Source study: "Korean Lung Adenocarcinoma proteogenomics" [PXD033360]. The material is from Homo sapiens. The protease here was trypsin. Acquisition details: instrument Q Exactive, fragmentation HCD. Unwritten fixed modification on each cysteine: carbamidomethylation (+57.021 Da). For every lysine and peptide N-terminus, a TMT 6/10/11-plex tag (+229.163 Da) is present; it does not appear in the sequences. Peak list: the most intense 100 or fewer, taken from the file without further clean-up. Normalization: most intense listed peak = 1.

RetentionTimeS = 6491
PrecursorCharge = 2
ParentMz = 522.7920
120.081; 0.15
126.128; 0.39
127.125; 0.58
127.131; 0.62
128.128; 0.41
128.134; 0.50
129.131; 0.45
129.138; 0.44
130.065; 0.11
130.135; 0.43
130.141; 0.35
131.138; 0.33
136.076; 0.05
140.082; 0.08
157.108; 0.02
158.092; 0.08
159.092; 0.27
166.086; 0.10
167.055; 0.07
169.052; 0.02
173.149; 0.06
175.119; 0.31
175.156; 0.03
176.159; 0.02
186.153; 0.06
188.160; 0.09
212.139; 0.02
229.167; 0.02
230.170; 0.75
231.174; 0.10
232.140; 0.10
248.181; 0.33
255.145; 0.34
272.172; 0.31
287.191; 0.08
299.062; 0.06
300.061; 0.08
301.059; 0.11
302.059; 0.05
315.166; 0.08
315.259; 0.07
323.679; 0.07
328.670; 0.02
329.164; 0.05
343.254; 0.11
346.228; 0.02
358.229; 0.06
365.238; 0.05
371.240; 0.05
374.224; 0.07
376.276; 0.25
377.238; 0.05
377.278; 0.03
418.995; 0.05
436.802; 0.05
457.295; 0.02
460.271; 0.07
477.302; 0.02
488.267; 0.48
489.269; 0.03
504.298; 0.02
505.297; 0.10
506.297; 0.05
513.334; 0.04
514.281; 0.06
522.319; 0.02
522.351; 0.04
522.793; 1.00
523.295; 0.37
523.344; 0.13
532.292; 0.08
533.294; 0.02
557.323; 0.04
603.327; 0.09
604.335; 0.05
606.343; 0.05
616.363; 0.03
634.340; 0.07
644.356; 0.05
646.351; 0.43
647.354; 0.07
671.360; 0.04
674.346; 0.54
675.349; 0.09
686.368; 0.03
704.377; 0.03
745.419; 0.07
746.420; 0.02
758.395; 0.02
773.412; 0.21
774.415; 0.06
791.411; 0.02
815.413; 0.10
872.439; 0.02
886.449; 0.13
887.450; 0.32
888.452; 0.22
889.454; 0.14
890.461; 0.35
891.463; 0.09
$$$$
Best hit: GSNWVPR
Confidence: almost certain, 99%
Molecular formula: C44[13C]4H74N13[15N]O12 | Calculated monoisotopic mass: 1043.5715 Da | Source protein: Eukaryotic translation initiation factor 4 gamma 1 (EIF4G1, Q04637) | Protein positions: 987-993 | Observed mass: 1043.569 Da
Fragment assignments:
reporter: 126.128
reporter: 127.125
reporter: 127.131
reporter: 128.128
reporter: 128.134
reporter: 129.131
reporter: 129.138
reporter: 130.135
reporter: 130.141
reporter: 131.138
y1-H2O: 157.108
y1-NH3: 158.092
imm W: 159.092
y1: 175.119
cleaved tag: 230.170
cleaved tag isotope: 231.174
y2-NH3: 255.145
y2: 272.172
b1: 287.191
a2: 346.228
y3: 371.240
b2: 374.224
a3: 460.271
b3: 488.267
b3 isotope: 489.269
precursor-NH3++: 514.281
precursor++: 522.793
precursor++ isotope: 523.295
y4: 557.323
a4: 646.351
a4 isotope: 647.354
y5: 671.360
b4: 674.346
b4 isotope: 675.349
a5: 745.419
a5 isotope: 746.420
y6: 758.395
b5: 773.412
b5 isotope: 774.415